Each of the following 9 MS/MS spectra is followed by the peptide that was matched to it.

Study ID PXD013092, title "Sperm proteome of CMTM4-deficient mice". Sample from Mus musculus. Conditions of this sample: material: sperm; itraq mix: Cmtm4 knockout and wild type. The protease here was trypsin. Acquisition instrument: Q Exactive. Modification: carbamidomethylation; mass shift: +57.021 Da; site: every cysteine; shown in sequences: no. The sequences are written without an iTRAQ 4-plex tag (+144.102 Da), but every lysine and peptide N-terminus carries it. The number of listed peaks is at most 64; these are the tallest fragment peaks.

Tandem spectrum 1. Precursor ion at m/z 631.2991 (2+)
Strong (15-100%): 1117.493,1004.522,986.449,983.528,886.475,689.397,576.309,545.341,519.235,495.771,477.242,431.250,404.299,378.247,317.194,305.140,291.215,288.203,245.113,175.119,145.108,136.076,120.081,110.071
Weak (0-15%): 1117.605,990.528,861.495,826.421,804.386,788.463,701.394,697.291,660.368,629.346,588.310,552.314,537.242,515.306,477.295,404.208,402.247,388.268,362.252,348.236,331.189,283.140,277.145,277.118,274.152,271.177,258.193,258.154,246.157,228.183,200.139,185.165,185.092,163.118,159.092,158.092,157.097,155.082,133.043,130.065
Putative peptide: MCFNYNIR
Confidence: 99%
Bond coverage: 6 of 7
Fragment annotation:
175.119,y1+
288.203,y2+
402.247,y3+
826.421,y6+
986.449,y7+
697.291,b4+
158.092,y1-NH3+
271.177,y2-NH3+
120.081,imm(F)
133.043,imm(C(cam))
136.076,imm(Y)
145.108,cleaved tag

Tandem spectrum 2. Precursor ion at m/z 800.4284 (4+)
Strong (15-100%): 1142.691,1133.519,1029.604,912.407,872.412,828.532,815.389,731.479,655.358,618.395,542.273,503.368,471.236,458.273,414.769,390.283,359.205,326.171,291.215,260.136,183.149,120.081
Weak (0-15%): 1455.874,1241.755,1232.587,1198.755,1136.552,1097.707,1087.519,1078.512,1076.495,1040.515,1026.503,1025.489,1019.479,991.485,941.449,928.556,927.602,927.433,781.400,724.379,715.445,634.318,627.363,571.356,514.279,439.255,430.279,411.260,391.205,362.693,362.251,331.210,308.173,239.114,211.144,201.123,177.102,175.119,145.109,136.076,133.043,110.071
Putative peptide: YYALCGFGGVLSCGLTHTAVVPLDLVK
Confidence: 99%
Bond coverage: 19 of 26
Fragment annotation:
291.215,y1+
390.283,y2+
503.368,y3+
618.395,y4+
731.479,y5+
828.532,y6+
414.769,y6++
927.602,y7+
1097.707,y9+
1198.755,y10+
308.173,b1+
471.236,b2+
542.273,b3+
655.358,b4+
815.389,b5+
872.412,b6+
1019.479,b7+
1076.495,b8+
1133.519,b9+
1232.587,b10+
1136.552,b20++
514.279,a3+
627.363,a4+
991.485,a7+
183.149,internal PL-CO
201.123,internal LS
211.144,internal PL
239.114,internal TH
326.171,internal PLD
439.255,internal PLDL
110.071,imm(H)
120.081,imm(F)
133.043,imm(C(cam))
136.076,imm(Y)
145.109,cleaved tag

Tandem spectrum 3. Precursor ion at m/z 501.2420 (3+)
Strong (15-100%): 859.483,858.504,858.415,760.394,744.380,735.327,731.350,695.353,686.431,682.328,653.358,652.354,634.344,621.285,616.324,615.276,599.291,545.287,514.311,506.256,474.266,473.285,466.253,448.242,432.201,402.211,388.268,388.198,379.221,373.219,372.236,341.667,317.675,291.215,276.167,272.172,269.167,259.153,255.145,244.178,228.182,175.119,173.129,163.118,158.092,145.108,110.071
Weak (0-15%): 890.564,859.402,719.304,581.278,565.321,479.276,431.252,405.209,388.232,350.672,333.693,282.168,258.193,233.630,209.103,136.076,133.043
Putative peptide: HTSETADALCPR
Confidence: 99%
Bond coverage: 9 of 11
Fragment annotation:
175.119,y1+
272.172,y2+
432.201,y3+
545.287,y4+
616.324,y5+
731.350,y6+
282.168,b1+
599.291,b4+
350.672,b5++
158.092,y1-NH3+
255.145,y2-NH3+
581.278,b4-H2O+
682.328,b5-H2O+
341.667,b5-H2O++
110.071,imm(H)
133.043,imm(C(cam))
145.108,cleaved tag

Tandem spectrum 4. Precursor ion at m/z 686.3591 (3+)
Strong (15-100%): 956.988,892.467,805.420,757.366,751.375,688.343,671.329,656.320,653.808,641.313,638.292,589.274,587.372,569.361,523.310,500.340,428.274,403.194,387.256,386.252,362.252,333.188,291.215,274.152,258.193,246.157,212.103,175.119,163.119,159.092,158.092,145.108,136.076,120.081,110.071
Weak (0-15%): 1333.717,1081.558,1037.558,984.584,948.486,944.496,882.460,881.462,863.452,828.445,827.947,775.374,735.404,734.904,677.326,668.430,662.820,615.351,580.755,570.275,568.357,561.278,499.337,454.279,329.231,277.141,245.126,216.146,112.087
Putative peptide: EEWVSLAHRPFLDASR
Confidence: 99%
Bond coverage: 8 of 15
Fragment annotation:
175.119,y1+
333.188,y3+
805.420,y7+
734.904,y13++
827.947,y14++
892.467,y15++
274.152,b1+
403.194,b2+
589.274,b3+
688.343,b4+
775.374,b5+
158.092,y1-NH3+
245.126,y2-NH3+
944.496,y8-NH3+
1081.558,y9-NH3+
757.366,b5-H2O+
246.157,a1+
561.278,a3+
110.071,imm(H)
112.087,imm(R-NH3)
120.081,imm(F)
159.092,imm(W)
145.108,cleaved tag
735.404,y13++ isotope
828.445,y14++ isotope

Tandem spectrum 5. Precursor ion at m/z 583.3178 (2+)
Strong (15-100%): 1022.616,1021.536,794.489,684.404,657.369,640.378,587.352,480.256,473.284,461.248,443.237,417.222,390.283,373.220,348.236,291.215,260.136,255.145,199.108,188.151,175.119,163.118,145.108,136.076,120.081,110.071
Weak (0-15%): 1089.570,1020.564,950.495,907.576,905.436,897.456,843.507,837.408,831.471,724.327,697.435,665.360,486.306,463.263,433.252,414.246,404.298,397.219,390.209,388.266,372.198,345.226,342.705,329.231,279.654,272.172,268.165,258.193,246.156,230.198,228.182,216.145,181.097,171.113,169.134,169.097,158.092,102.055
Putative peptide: ALLEDGTFR
Confidence: 98%
Bond coverage: 5 of 8
Fragment annotation:
175.119,y1+
480.256,y4+
724.327,y6+
837.408,y7+
950.495,y8+
216.145,b1+
329.231,b2+
158.092,y1-NH3+
188.151,a1+
102.055,imm(E)
120.081,imm(F)
145.108,cleaved tag

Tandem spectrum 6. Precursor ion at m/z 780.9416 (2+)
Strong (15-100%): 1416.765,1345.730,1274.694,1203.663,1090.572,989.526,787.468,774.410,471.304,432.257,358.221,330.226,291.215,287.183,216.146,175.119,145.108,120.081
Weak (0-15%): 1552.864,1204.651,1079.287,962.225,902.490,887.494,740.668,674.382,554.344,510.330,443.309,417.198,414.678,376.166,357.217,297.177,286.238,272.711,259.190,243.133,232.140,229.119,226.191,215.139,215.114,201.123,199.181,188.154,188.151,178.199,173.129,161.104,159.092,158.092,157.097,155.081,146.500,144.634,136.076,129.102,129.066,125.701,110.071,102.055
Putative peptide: AAAITSDLLESLGR
Confidence: 99%
Bond coverage: 11 of 13
Fragment annotation:
175.119,y1+
232.140,y2+
432.257,y4+
674.382,y6+
787.468,y7+
902.490,y8+
989.526,y9+
1090.572,y10+
1203.663,y11+
1274.694,y12+
1345.730,y13+
216.146,b1+
287.183,b2+
358.221,b3+
471.304,b4+
774.410,b7+
887.494,b8+
158.092,y1-NH3+
215.114,y2-NH3+
554.344,b5-H2O+
188.151,a1+
259.190,a2+
330.226,a3+
443.309,a4+
173.129,internal SL-CO
201.123,internal SL
215.139,internal IT
229.119,internal DL
243.133,internal LE
417.198,internal ITSD
102.055,imm(E)
145.108,cleaved tag

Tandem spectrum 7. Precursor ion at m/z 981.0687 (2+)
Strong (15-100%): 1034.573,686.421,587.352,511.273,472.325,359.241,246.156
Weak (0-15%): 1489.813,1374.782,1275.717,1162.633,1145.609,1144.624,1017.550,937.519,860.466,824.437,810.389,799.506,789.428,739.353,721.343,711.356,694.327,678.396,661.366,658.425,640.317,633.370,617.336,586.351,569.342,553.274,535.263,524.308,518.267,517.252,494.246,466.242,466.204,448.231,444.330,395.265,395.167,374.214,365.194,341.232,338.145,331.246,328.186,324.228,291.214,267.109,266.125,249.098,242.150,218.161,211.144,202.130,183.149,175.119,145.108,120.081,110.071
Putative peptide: TLIDVLQPLIAEHQAR
Confidence: 99%
Bond coverage: 14 of 15
Fragment annotation:
175.119,y1+
374.214,y3+
511.273,y4+
640.317,y5+
711.356,y6+
824.437,y7+
937.519,y8+
1034.573,y9+
1162.633,y10+
1275.717,y11+
1374.782,y12+
1489.813,y13+
246.156,b1+
359.241,b2+
472.325,b3+
587.352,b4+
686.421,b5+
799.506,b6+
494.246,y4-NH3+
694.327,y6-NH3+
1017.550,y9-NH3+
1144.624,y10-H2O+
1145.609,y10-NH3+
341.232,b2-H2O+
569.342,b4-H2O+
218.161,a1+
331.246,a2+
444.330,a3+
658.425,a5+
183.149,internal PL-CO
211.144,internal PL
242.150,internal LQ
249.098,internal EH-H2O
266.125,internal HQ
267.109,internal EH
324.228,internal PLI
328.186,internal IDV
338.145,internal AEH
395.167,internal EHQ
395.265,internal PLIA
466.204,internal AEHQ
524.308,internal PLIAE
661.366,internal PLIAEH
110.071,imm(H)
145.108,cleaved tag

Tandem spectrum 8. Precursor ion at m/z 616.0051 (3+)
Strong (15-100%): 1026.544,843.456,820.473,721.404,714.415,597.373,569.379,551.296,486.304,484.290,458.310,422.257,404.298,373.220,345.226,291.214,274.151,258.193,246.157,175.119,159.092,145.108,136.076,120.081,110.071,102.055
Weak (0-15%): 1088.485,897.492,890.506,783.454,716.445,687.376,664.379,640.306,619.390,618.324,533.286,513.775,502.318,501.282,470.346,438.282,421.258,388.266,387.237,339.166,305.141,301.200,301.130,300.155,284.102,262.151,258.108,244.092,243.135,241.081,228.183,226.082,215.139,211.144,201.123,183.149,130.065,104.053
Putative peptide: LEPIWNEVGLEMK
Confidence: 99%
Bond coverage: 12 of 12
Fragment annotation:
291.214,y1+
422.257,y2+
551.296,y3+
664.379,y4+
721.404,y5+
820.473,y6+
258.193,b1+
387.237,b2+
484.290,b3+
597.373,b4+
783.454,b5+
897.492,b6+
1026.544,b7+
533.286,y3-H2O+
569.379,a4+
300.155,internal GLE
640.306,internal PIWNE
102.055,imm(E)
104.053,imm(M)
159.092,imm(W)
145.108,cleaved tag

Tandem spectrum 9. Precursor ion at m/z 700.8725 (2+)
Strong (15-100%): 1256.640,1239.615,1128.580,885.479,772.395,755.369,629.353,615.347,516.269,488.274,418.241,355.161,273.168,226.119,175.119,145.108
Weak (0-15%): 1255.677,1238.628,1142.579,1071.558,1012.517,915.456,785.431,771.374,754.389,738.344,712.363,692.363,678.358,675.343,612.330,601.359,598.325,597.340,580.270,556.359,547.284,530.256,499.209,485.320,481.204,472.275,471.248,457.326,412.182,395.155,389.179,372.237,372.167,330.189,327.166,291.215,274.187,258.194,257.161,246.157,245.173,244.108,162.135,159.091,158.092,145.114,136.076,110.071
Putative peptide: QGWLPQEGSVR
Confidence: 99%
Bond coverage: 9 of 10
Fragment annotation:
175.119,y1+
274.187,y2+
418.241,y4+
547.284,y5+
675.343,y6+
772.395,y7+
885.479,y8+
1071.558,y9+
1128.580,y10+
273.168,b1+
330.189,b2+
516.269,b3+
629.353,b4+
158.092,y1-NH3+
257.161,y2-NH3+
530.256,y5-NH3+
754.389,y7-H2O+
755.369,y7-NH3+
612.330,b4-NH3+
245.173,a1+
488.274,a3+
601.359,a4+
692.363,parent-NH3++
226.119,internal PQ
244.108,internal GW
355.161,internal PQE
412.182,internal PQEG
159.091,imm(W)
145.108,cleaved tag